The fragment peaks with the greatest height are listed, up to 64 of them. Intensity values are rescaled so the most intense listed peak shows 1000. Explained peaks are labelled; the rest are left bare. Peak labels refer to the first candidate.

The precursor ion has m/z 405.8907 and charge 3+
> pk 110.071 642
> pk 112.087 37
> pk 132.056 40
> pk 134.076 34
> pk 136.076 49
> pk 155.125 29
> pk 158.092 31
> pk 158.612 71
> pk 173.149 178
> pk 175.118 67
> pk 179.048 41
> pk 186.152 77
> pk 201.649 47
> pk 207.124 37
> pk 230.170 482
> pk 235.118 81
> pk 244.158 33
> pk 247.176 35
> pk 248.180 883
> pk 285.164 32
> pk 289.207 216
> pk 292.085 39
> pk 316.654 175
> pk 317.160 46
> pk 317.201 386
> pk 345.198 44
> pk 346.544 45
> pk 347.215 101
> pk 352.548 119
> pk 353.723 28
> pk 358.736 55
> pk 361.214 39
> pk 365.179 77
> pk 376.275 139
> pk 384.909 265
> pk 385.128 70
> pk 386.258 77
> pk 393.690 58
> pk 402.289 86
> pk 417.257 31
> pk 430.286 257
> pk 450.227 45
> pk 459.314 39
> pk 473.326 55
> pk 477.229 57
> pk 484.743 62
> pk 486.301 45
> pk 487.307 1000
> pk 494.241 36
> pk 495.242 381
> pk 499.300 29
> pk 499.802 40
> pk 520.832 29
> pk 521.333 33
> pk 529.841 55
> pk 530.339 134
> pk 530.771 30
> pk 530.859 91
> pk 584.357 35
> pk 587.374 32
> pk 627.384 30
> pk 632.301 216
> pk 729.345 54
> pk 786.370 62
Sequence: unassigned
Neutral mass: 1214.650 Da

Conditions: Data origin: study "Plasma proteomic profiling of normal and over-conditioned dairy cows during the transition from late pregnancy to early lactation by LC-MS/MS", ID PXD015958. Biological source: Bos taurus. Experimental condition: strain: Holstein; material: blood plasma. The peptides result from digestion with trypsin. The measurements were made on Q Exactive Plus.